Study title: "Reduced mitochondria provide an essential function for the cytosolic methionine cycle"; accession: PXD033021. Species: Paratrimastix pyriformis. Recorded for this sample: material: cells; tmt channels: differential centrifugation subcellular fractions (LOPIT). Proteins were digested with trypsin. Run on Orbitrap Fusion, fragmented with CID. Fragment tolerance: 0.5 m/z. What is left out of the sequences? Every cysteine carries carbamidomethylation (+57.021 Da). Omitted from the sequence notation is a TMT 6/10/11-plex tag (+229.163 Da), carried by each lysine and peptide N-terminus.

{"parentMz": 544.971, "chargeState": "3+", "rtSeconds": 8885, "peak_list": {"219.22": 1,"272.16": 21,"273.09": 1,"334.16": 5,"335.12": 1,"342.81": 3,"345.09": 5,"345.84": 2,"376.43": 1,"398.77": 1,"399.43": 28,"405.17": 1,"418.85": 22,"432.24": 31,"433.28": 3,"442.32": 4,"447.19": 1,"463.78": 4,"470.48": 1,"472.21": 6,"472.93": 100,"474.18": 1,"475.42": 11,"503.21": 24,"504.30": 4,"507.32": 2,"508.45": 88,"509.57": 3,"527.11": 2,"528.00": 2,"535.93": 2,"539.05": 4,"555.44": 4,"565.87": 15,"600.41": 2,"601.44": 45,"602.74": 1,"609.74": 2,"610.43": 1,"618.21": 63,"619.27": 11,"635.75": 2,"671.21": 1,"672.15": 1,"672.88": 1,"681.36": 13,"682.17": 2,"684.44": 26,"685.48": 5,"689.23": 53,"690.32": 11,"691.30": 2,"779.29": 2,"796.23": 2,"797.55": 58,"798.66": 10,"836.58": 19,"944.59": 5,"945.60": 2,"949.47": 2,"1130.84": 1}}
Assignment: LVIELFADACPR - 99%
Mods: only the fixed ones; Chemical formula: C71[13C]4H122N17[15N]O20S; Backbone bonds with an ion: 9 of 11; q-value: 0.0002; Protein match: Peptidyl-prolyl cis-trans isomerase (PAPYR_35, A0ABQ8UZP7); Position in protein: 20-31; Organism: Paratrimastix pyriformis; Measured neutral mass: 1631.891 Da; Order taken from the database: L1-V2, P11-R12
Labelled peaks:
mz,ion
272.16,y2
342.81,b4++
345.09,y6++
399.43,b5++
418.85,y7++
432.24,y3
433.28,y3 isotope
442.32,b2
463.78,b6-H2O++
472.93,b6++
475.42,y8++
503.21,y4
504.30,y4 isotope
508.45,b7++
539.05,precursor-H2O+++
555.44,b3
565.87,b8++
601.44,b9++
618.21,y5
619.27,y5 isotope
681.36,b10++
684.44,b4
685.48,b4 isotope
689.23,y6
690.32,y6 isotope
797.55,b5
798.66,b5 isotope
944.59,b6
945.60,b6 isotope
949.47,y8